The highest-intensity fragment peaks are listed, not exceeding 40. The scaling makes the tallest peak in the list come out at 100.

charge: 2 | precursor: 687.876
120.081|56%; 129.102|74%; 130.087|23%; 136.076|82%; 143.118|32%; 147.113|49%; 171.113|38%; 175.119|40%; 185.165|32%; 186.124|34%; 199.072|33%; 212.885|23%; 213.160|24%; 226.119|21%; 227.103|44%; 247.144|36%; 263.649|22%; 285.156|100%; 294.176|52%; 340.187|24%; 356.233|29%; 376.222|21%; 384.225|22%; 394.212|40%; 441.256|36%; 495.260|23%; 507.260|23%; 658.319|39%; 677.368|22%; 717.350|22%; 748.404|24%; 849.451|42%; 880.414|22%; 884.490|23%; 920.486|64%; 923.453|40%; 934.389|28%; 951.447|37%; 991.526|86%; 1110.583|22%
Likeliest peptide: GLNVAATAAVMAASK (very high)
Mods: none | Elemental formula: C58H103N17O19S | Backbone bonds with an ion: 10 of 14 | Protein: Receptor expression-enhancing protein 1 (REEP1, Q9H902) | Organism: Homo sapiens | Precursor neutral mass: 1373.737 Da
Labelled peaks: {"147.11": "y_1", "376.22": "y_4", "507.26": "y_5", "677.37": "y_7", "748.40": "y_8", "849.45": "y_9", "920.49": "y_10", "991.53": "y_11", "171.11": "b_2", "285.16": "b_3", "384.23": "b_4", "129.10": "y_1-H2O", "130.09": "y_1-NH3", "143.12": "a_2"}

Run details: Species: Homo sapiens. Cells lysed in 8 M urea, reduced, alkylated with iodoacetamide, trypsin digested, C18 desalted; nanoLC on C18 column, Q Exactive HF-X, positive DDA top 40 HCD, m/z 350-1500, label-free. Recorded for this sample: run type: blank. Digest: trypsin. The fragments were produced by HCD.